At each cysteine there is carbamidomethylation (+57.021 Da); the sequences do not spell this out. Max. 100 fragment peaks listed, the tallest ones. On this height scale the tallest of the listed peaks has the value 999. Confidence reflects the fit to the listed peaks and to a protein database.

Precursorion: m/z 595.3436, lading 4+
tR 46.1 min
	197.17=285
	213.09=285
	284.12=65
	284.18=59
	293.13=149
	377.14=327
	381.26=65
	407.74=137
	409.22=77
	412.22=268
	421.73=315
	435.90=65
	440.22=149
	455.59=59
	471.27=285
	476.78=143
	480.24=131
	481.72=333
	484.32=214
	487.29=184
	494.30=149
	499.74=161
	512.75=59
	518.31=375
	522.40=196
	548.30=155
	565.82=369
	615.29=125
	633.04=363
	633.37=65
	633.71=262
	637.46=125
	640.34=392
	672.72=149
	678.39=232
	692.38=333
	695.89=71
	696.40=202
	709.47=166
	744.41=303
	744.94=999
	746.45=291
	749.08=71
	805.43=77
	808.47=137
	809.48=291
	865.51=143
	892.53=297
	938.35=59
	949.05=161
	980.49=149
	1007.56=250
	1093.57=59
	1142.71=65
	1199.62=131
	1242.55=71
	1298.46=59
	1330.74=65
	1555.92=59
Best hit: AVVPDPALKPLALLYEQAASRR
Assignment confidence: very likely, 90%
PTMs: none
Calculated monoisotopic mass: 2377.3482 Da
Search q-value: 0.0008
Peak assignments: 409.22 y7^2+ | 980.49 y8 | 1093.57 y9 | 695.89 y12^2+ | 744.41 y13^2+ | 808.47 y14^2+ | 949.05 y17^2+ | 633.04 y17^3+ | 471.27 y4-H2O

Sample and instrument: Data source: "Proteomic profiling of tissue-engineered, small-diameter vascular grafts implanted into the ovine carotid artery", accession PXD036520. The biological material was derived from Ovis aries. Enzymatic digestion was performed using trypsin. Instrument of acquisition: timsTOF Pro.